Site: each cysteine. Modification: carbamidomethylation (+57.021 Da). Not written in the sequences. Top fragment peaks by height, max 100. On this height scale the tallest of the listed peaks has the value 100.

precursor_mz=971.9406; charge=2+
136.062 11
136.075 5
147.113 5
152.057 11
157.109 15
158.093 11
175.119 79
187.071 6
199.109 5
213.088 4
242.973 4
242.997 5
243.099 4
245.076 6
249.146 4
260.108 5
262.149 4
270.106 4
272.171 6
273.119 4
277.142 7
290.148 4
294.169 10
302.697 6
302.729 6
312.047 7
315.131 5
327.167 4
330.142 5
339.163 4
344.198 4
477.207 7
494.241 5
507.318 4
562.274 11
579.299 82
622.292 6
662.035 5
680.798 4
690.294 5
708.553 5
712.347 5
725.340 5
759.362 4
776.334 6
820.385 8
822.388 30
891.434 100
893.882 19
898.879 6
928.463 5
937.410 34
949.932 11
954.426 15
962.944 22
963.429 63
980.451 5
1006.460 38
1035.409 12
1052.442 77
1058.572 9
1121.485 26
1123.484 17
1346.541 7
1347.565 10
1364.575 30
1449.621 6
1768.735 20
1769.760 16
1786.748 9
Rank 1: RHGLDQDDDAPTGAFGDR [near certain]
Modifications: none; Elemental formula: C79H119N27O31; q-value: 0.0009; Measured neutral mass: 1941.867 Da; Order taken from the database: G3-D5, Q6-D7, P11-T12, G13-A14, F15-G16
Peaks accounted for: 891.434 = y9, 579.299 = b5, 175.119 = y1, 1052.442 = b9, 963.429 = prec-17^2, 1006.460 = y10, 937.410 = b8, 1364.575 = y13, 822.388 = b7, 1121.485 = y11, 962.944 = prec-18^2, 1768.735 = b17, 893.882 = y17^2, 1123.484 = b10, 1769.760 = y17-17, 157.109 = y1-18, 1035.409 = b9-17, 562.274 = b5-17, 158.093 = y1-17, 294.169 = b2, 1347.565 = y13-17, 1786.748 = y17, 820.385 = y8, 477.207 = y4-17, 277.142 = b2-17, 1346.541 = y13-18, 187.071 = internal-DA, 622.292 = y6, 1449.621 = b14, 330.142 = y3-17, 199.109 = internal-PT, 494.241 = y4, 327.167 = internal-APTG, 680.798 = b13-18^2, 290.148 = y2, 273.119 = y2-17

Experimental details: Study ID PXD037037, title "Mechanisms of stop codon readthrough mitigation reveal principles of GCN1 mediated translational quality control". The study's record names Caenorhabditis elegans and Homo sapiens. Protease: trypsin. Spectra from Q Exactive HF, fragmentation method HCD.